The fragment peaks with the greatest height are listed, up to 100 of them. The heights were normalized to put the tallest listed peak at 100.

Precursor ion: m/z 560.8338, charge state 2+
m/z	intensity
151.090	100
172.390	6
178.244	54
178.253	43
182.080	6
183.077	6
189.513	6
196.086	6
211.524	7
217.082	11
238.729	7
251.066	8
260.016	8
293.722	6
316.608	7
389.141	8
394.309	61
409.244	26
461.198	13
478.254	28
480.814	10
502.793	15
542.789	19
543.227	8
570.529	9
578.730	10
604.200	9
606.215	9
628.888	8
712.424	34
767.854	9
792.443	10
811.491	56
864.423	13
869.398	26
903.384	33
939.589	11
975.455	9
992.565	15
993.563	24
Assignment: KEVLLEVKY, probability 0.90
PTMs: none
Molecular formula: C53H89N11O15
Monoisotopic mass: 1119.6540 Da
Error: -0.8 ppm
Explained intensity: 20%
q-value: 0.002
From protein: Beta-1-syntrophin (SNTB1, Q13884)
Marked peaks: y1 = 182.080, y3 = 409.244, b6 = 712.424, b7 = 811.491, b8 = 939.589, y8 = 992.565

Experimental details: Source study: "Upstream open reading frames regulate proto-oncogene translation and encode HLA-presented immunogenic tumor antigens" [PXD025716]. This sample is of Homo sapiens origin. Sample details: material: CD34-enriched hematopoietic progenitor cells from mobilized blood; clinical group: benign (no hematological malignancy); extract: HLA class I peptides (W6/32 immunoaffinity); method: nano-LC-MS/MS, Orbitrap Fusion Lumos, CID, positive. Sample preparation did not include digestion with a protease. Dissociation method: CID.